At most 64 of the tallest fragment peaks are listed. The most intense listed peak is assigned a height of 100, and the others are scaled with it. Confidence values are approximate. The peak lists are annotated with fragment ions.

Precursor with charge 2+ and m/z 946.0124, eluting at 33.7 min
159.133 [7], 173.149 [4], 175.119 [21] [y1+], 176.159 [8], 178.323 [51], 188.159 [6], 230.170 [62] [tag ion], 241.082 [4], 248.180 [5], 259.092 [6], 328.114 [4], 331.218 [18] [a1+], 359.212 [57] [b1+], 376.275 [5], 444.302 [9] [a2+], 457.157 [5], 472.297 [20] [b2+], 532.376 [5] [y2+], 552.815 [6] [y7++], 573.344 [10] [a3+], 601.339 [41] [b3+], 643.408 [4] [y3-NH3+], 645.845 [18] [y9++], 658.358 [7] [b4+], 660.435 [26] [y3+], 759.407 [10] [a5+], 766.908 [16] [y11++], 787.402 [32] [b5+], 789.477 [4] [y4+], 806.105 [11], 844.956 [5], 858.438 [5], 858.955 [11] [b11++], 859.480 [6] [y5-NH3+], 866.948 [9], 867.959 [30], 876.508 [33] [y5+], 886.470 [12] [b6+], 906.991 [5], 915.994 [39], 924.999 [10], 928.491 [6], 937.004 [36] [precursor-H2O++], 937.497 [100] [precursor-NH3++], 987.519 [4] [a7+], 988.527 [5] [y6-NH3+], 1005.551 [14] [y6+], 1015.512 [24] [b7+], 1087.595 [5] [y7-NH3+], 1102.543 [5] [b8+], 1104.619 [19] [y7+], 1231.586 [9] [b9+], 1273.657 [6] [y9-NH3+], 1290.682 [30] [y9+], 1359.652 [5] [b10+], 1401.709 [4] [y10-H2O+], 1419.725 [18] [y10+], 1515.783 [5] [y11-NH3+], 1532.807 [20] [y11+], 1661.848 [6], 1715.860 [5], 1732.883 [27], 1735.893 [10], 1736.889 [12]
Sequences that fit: {"(tmt)-ELEGEVESEQK(tmt)R": "very strong"}
Molecular formula: C74[13C]8H137N19[15N]2O29 | Calculated monoisotopic mass: 1890.0100 Da | Error: +0.1 ppm | Share of listed intensity explained: 72% | Protein's organism: Mus musculus | Observed mass: 1890.010 Da | Stretches of unproven order: none

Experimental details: Species sampled: Mus musculus. Sample conditions: strain: C57BL/6J; material: quadriceps muscle; extract: TiO2 phosphopeptide enrichment (acetyl-lysine flow-through); sex: male; mixed groups: young, aged, aged + Corylin, pooled reference. Proteins were subjected to digestion with trypsin. Spectrometer: Orbitrap Fusion Lumos.